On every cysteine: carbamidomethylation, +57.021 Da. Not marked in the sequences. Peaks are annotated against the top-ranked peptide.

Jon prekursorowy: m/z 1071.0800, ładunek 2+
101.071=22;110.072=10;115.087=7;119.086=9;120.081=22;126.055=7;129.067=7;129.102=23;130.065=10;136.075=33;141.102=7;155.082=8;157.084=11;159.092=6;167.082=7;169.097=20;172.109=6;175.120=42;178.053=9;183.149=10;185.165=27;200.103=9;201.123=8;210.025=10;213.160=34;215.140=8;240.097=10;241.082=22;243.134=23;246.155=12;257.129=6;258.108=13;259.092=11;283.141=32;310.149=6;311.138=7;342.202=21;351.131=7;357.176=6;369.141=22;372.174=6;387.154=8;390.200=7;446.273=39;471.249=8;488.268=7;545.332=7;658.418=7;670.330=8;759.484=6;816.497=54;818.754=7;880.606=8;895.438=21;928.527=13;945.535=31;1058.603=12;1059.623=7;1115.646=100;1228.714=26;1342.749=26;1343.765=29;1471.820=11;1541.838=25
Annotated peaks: 175.12 -> y1, 246.16 -> y2, 446.27 -> y4, 545.33 -> y5, 658.42 -> y6, 759.48 -> y7, 816.50 -> y8, 945.54 -> y9, 1058.60 -> y10, 1115.65 -> y11, 1228.71 -> y12, 1343.77 -> y13, 1471.82 -> y14, 213.16 -> b2, 342.20 -> b3, 471.25 -> b4, 670.33 -> b6, 928.53 -> y9-17, 185.17 -> a2, 172.11 -> internal QA-28, 200.10 -> internal QA, 201.12 -> internal SL, 215.14 -> internal TL, 240.10 -> internal EQ-18, 241.08 -> internal EE-18, 243.13 -> internal LE, 258.11 -> internal EQ, 259.09 -> internal EE, 357.18 -> internal QN[Deamidated]L, 369.14 -> internal EEQ-18, 372.17 -> internal LEE, 387.15 -> internal EEQ, 101.07 -> Q immonium
Ranking:
* VLEEQAQN[Deamidated]LGLEGTLVSLAR	0.40
* VLEEQAQNLGLEGTLVSLAR isolated at M+1	0.30
* VLEEQAQ[Deamidated]NLGLEGTLVSLAR	0.20
Source protein: Protein mono-ADP-ribosyltransferase PARP10 (PARP10, Q53GL7) | Protein positions: 149-168 | Species: Homo sapiens | Observed mass: 2140.145 Da

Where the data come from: The sample material stems from Homo sapiens. Sample details: material: peripheral blood mononuclear cells; treatment: inflammatory stimulation; extract: cytoplasmic protein fraction; method: Q Exactive, shotgun LC-MS/MS. Proteolysis was carried out with trypsin. Fragmentation: HCD.